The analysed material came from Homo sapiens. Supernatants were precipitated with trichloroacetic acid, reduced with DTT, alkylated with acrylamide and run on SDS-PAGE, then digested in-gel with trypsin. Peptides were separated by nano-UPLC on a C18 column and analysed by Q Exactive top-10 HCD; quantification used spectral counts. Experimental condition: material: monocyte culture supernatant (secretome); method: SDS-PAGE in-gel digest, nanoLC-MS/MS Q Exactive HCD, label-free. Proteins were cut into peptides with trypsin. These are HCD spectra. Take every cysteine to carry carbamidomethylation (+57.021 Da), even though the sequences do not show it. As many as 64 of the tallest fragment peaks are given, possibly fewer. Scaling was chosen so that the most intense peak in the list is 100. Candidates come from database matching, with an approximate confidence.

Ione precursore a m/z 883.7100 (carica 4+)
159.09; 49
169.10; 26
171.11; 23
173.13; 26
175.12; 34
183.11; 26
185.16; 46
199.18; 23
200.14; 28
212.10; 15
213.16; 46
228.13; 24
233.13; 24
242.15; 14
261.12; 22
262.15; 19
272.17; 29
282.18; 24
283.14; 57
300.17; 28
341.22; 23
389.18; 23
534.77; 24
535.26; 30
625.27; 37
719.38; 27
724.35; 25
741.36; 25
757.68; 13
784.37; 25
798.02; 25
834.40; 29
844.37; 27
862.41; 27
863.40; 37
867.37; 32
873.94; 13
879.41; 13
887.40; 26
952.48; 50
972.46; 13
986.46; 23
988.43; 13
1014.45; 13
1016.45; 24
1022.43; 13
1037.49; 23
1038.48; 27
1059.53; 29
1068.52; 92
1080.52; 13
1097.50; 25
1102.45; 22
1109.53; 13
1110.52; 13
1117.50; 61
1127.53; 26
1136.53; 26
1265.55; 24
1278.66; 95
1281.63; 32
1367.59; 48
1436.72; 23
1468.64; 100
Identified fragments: 175.12 (y1 +R) | 272.17 (y2 +P) | 719.38 (y6) | 834.40 (y7 +D) | 1068.52 (y9 +PH) | 534.77 (y9^2) | 1278.66 (y11 +PI) | 1436.72 (y13 +SA) | 862.41 (y16^2 +SEA) | 1059.53 (y20^2) | 213.16 (b2 +VI) | 341.22 (b3 +Q) | 1281.63 (b13-18) | 185.16 (a2) | 282.18 (PAI internal) | 283.14 (ANP internal) | 535.26 (y9^2 isotope)
ID: VIQAQTAFSANPANPAILSEASAPIPHDGNLYPR selected as M+1
Confidence in the match: 85%
Modified residues: none; Formula: C157H244N44O49; Theoretical neutral mass: 3529.7954 Da; Backbone bonds with an ion: 11 of 33; Protein match: Syntenin-1 (SDCBP, O00560); Location: 15-48; Protein's organism: Homo sapiens; Neutral mass: 3530.811 Da (M+1 peak); Order not shown by the fragments: V1-I2, A4-N14, P15-L18, S19-A21, S22-A23, P24-I25, P26-H27, G29-Y32